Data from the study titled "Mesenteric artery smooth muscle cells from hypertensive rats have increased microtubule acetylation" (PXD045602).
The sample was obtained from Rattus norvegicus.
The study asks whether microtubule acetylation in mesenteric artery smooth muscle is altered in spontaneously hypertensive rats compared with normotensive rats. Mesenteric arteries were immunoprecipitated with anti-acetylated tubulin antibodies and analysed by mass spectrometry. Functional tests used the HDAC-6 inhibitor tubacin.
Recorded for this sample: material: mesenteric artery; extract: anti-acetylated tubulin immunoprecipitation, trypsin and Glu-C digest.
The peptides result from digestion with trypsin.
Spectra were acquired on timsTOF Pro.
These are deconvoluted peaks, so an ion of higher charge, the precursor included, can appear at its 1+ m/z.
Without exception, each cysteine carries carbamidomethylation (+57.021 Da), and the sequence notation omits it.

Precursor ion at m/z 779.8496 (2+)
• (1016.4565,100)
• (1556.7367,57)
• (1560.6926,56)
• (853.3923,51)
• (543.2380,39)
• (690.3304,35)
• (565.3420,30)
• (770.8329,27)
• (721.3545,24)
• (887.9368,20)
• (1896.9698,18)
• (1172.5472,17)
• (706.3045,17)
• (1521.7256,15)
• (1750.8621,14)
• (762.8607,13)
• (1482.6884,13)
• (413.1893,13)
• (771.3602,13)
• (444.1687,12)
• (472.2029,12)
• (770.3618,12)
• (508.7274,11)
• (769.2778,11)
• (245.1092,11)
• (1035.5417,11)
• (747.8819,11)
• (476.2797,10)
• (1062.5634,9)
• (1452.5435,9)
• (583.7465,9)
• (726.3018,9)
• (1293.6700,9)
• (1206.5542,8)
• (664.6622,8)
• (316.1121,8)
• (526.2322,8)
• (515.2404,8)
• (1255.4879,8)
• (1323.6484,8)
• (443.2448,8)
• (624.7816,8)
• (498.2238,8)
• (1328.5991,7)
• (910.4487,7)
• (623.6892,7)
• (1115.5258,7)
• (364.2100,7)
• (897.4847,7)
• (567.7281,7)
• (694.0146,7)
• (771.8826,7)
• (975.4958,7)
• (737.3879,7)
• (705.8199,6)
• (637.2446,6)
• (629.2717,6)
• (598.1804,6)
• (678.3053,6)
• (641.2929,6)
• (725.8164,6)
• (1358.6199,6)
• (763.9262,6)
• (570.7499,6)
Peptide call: AEDAGVYYCQQVR (almost certain, 99%)
Molecular formula: C66H99N19O23S; Theoretical neutral mass: 1557.6882 Da; Error: -2.3 ppm; Share of listed intensity explained: 34%; Cleavages seen: 7 of 12; Observed mass: 1557.685 Da; Residues the ladder does not order: A1-E2, C9-R13
Fragment matches:
• (1016.4565,100) y7
• (1556.7367,57) ?
• (1560.6926,56) ?
• (853.3923,51) y6
• (543.2380,39) b6
• (690.3304,35) y5
• (565.3420,30) ?
• (770.8329,27) ?
• (721.3545,24) ?
• (887.9368,20) ?
• (1896.9698,18) ?
• (1172.5472,17) y9
• (706.3045,17) b7
• (1521.7256,15) ?
• (1750.8621,14) ?
• (762.8607,13) ?
• (1482.6884,13) ?
• (413.1893,13) ?
• (771.3602,13) ?
• (444.1687,12) b5
• (472.2029,12) ?
• (770.3618,12) ?
• (508.7274,11) y7(2+)
• (769.2778,11) ?
• (245.1092,11) ?
• (1035.5417,11) ?
• (747.8819,11) ?
• (476.2797,10) ?
• (1062.5634,9) ?
• (1452.5435,9) ?
• (583.7465,9) ?
• (726.3018,9) ?
• (1293.6700,9) ?
• (1206.5542,8) ?
• (664.6622,8) ?
• (316.1121,8) b3
• (526.2322,8) ?
• (515.2404,8) a6
• (1255.4879,8) ?
• (1323.6484,8) ?
• (443.2448,8) ?
• (624.7816,8) ?
• (498.2238,8) ?
• (1328.5991,7) ?
• (910.4487,7) ?
• (623.6892,7) ?
• (1115.5258,7) y8
• (364.2100,7) ?
• (897.4847,7) ?
• (567.7281,7) ?
• (694.0146,7) ?
• (771.8826,7) ?
• (975.4958,7) ?
• (737.3879,7) ?
• (705.8199,6) ?
• (637.2446,6) ?
• (629.2717,6) ?
• (598.1804,6) ?
• (678.3053,6) a7
• (641.2929,6) ?
• (725.8164,6) ?
• (1358.6199,6) y11
• (763.9262,6) ?
• (570.7499,6) ?